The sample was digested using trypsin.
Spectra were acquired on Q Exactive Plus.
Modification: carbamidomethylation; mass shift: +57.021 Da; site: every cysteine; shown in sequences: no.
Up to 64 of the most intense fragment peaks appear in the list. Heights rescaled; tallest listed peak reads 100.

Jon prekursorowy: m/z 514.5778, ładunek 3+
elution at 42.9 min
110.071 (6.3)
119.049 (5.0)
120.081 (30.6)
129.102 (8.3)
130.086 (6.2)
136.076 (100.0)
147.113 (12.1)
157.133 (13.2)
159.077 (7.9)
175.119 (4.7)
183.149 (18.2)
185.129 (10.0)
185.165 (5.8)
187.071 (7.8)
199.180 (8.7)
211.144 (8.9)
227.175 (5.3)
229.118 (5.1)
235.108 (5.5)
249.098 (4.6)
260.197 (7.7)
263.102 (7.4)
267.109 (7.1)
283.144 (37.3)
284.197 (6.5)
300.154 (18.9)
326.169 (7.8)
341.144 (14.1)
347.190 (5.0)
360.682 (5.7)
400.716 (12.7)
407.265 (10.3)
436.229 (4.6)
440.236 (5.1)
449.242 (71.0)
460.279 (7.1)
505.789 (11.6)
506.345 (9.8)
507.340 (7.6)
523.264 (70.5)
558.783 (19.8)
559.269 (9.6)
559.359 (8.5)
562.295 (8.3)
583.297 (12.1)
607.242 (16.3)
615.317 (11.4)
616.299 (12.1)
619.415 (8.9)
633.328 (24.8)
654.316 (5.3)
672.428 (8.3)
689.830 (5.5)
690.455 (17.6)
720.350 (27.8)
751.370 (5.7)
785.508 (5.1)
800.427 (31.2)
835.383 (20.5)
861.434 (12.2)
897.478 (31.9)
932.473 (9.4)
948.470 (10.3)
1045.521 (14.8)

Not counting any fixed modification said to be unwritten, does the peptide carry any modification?
No, nothing to report.

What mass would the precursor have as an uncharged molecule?
Neutral mass: 1540.712 Da; formula: (m/z − 1.00728) × 3.

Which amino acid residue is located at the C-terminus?
Arginine, R.

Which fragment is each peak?
y1 175.12 | y3 436.23 | y4 583.30 | y5 720.35 | y5^2 360.68 | y6 835.38 | y7 948.47 | y8 1045.52 | y8^2 523.26 | y9^2 558.78 | y10^2 616.30 | y11^2 689.83 | a2 283.14 | internal DA-CO 159.08 | internal PL-CO 183.15 | internal DA 187.07 | internal PL 211.14 | internal LD 229.12 | internal FD-CO 235.11 | internal FD 263.10 | internal PLD 326.17 | immonium H 110.07 | immonium F 120.08 | immonium Y 136.08

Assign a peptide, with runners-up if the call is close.
1) YFDAPLDHFNFR | 0.99